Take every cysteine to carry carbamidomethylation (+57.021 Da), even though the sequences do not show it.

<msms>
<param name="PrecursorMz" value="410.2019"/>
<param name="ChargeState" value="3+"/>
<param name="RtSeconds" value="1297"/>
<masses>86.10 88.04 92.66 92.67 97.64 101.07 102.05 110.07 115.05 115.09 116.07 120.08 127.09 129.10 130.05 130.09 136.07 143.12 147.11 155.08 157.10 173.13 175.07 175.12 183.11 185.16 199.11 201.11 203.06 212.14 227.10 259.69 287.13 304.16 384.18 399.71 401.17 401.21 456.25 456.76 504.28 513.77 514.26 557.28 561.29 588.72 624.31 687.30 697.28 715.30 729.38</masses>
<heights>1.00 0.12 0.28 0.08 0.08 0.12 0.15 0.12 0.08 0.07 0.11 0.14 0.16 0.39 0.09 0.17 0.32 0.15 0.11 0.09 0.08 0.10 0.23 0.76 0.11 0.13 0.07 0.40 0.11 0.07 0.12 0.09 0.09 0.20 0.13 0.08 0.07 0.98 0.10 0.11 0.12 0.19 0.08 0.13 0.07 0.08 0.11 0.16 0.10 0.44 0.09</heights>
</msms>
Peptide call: DSN[+0.9840]RPSGIPER
Probability correct: 90%
Modifications: deamidation on N3
Elemental formula: C49H81N17O20
Calculated mass: 1227.5844 Da
Matched intensity: 57%
Bond coverage: 6 of 10
Residues the ladder does not order: N3-G7
Annotation:
mz,ion
86.10,Imm-L/I
88.04,a1
102.05,Imm-E
175.07,a2
175.12,y1
199.11,int(PE-CO)
201.11,y3 2+
203.06,b2
227.10,int(PE)
287.13,y2-NH3
304.16,y2
384.18,y3-NH3
401.21,y3
513.77,y9 2+
557.28,y10 2+
687.30,a7
697.28,b7-H2O
715.30,b7

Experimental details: Origin (species): Homo sapiens. The sample: material: saliva. The enzyme used for digestion was trypsin. Mass spectrometer: Q Exactive. Fragmentation method: HCD.